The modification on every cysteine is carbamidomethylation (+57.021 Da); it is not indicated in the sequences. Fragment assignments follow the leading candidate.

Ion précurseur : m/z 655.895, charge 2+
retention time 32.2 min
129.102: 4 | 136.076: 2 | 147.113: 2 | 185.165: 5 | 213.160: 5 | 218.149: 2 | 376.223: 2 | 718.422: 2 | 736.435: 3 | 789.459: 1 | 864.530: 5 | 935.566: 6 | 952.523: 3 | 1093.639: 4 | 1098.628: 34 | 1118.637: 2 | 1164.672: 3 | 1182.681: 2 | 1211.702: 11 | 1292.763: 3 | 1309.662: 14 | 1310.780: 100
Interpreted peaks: 1310.780 = prec; 1098.628 = y9; 1211.702 = y10; 935.566 = y8; 185.165 = a2; 213.160 = b2; 864.530 = y7; 129.102 = y1-H2O; 1093.639 = b9; 1164.672 = b10; 736.435 = y6; 218.149 = y2; 136.076 = imm(Y); 147.113 = y1; 376.223 = b3
Call: VLYAKNKYLAK
How sure: confident, 99%
PTMs: none
Chemical formula: C63H103N15O15
Explained intensity: 87%
Backbone bonds with an ion: 7 of 10
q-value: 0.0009
Neutral mass: 1309.775 Da
Order not shown by the fragments: N6-L9

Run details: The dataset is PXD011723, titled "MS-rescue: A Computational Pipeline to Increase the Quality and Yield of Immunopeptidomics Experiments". Biological source: Homo sapiens. The experiment did not involve protease digestion of the sample. What were the spectra measured on? Orbitrap Fusion Lumos.